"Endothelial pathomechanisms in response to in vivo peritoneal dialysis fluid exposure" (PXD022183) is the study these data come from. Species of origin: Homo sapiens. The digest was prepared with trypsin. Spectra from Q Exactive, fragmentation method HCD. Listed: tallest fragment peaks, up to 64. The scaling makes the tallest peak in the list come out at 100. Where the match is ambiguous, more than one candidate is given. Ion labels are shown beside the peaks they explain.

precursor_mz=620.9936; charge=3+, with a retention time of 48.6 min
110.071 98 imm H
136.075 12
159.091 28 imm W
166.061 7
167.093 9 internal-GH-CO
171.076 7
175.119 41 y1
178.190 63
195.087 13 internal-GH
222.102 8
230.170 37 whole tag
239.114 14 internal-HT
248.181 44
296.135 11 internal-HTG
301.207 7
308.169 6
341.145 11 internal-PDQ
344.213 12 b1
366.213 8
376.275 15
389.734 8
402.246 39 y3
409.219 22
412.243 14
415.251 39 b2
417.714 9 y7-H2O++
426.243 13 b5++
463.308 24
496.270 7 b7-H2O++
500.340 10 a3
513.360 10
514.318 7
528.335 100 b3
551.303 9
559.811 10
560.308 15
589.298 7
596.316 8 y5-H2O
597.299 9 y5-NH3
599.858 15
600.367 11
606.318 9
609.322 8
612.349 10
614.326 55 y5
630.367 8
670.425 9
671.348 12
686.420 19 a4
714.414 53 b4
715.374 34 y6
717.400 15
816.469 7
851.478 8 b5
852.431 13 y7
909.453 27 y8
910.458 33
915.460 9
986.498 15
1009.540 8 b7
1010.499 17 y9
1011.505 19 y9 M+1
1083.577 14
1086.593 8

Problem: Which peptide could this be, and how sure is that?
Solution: (+229.16)-NALWHTGHTPDQVR (almost certain, 99%)

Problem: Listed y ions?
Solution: y1, y3, y5, y6, y7, y8 and y9.

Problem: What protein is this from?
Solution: Thrombospondin-3 (THBS3, P49746), residues 847 to 860.

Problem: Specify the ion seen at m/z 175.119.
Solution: The signal at m/z 175.119 is annotated y1: the last residue (R), charge 1+.